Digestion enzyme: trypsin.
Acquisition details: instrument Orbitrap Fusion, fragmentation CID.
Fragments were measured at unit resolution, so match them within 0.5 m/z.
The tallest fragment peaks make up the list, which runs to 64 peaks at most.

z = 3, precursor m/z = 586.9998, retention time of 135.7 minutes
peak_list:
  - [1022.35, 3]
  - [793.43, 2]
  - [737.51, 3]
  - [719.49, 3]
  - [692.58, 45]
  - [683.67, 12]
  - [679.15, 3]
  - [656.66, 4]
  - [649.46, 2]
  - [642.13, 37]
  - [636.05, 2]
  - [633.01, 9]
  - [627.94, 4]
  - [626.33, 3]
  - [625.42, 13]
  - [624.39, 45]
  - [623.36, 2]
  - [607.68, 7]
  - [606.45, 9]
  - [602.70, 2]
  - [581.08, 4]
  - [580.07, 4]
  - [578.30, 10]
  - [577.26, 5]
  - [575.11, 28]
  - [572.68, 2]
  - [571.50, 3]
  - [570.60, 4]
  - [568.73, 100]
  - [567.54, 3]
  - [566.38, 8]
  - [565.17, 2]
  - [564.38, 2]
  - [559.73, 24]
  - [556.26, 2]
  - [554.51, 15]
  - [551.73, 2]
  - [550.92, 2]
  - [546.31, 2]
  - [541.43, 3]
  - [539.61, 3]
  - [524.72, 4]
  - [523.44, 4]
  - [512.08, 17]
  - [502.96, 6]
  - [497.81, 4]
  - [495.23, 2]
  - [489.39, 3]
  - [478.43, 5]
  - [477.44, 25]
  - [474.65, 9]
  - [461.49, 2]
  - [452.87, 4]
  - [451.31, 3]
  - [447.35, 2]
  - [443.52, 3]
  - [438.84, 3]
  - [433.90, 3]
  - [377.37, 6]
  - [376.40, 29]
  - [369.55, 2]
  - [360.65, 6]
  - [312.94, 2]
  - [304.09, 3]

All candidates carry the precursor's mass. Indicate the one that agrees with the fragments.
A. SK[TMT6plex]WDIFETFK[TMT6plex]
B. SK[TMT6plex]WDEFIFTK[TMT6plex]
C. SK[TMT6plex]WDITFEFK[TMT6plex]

Answer: B

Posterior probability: 90%
Annotated peaks: 568.73 (b7(2+)), 624.39 (y3), 692.58 (b9(2+)), 642.13 (b8(2+)), 376.40 (y1), 477.44 (y2), 512.08 (b6(2+)), 625.42 (y3 isotope), 683.67 (b9-18(2+)), 606.45 (y3-18), 633.01 (b8-18(2+)), 377.37 (y1 isotope), 478.43 (y2 isotope), 737.51 (y4)